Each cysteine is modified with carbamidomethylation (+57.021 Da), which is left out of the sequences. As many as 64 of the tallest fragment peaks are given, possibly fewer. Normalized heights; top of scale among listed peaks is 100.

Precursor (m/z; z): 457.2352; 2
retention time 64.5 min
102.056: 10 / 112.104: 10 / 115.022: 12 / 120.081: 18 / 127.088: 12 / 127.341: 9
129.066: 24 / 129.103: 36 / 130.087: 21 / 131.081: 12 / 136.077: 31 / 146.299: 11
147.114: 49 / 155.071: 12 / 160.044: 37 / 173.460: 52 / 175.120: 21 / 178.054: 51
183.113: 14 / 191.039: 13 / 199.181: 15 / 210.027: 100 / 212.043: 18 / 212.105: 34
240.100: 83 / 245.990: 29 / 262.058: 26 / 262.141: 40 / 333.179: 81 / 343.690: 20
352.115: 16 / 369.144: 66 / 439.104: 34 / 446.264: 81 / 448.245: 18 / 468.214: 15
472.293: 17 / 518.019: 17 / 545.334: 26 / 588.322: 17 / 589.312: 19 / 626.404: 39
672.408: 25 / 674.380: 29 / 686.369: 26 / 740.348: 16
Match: [Gln->pyro-Glu]-QQEVIADK - very high
PTMs: cyclisation to pyroglutamate on the N-terminus | Molecular formula: C39H64N10O15 | Calculated mass: 912.4553 Da | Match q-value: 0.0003 | From protein: Cytoplasmic dynein 1 heavy chain 1 (DYNC1H1, Q14204) | Position in protein: 3267-3274 | Species: Homo sapiens | Measured neutral mass: 912.456 Da
Ions assigned:
102.056: 10 = immonium E / 112.104: 10 = n/a / 115.022: 12 = n/a / 120.081: 18 = n/a / 127.088: 12 = n/a / 127.341: 9 = n/a
129.066: 24 = n/a / 129.103: 36 = y1-18 / 130.087: 21 = y1-17 / 131.081: 12 = n/a / 136.077: 31 = n/a / 146.299: 11 = n/a
147.114: 49 = y1 / 155.071: 12 = n/a / 160.044: 37 = n/a / 173.460: 52 = n/a / 175.120: 21 = n/a / 178.054: 51 = n/a
183.113: 14 = n/a / 191.039: 13 = n/a / 199.181: 15 = n/a / 210.027: 100 = n/a / 212.043: 18 = n/a / 212.105: 34 = a2
240.100: 83 = b2 / 245.990: 29 = n/a / 262.058: 26 = n/a / 262.141: 40 = y2 / 333.179: 81 = y3 / 343.690: 20 = n/a
352.115: 16 = b3-17 / 369.144: 66 = b3 / 439.104: 34 = n/a / 446.264: 81 = y4 / 448.245: 18 = n/a / 468.214: 15 = b4
472.293: 17 = n/a / 518.019: 17 = n/a / 545.334: 26 = y5 / 588.322: 17 = n/a / 589.312: 19 = n/a / 626.404: 39 = n/a
672.408: 25 = n/a / 674.380: 29 = y6 / 686.369: 26 = n/a / 740.348: 16 = n/a

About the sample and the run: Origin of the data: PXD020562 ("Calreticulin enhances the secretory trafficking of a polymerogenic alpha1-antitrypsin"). The specimen is from Homo sapiens. Recorded for this sample: strain: Huh7.5; material: hepatoma cells; treatment: transfected with eYFP-ATZ; extract: GFP-Trap pull-down of eYFP-ATZ. Protein cleavage by trypsin. Fragmentation by HCD.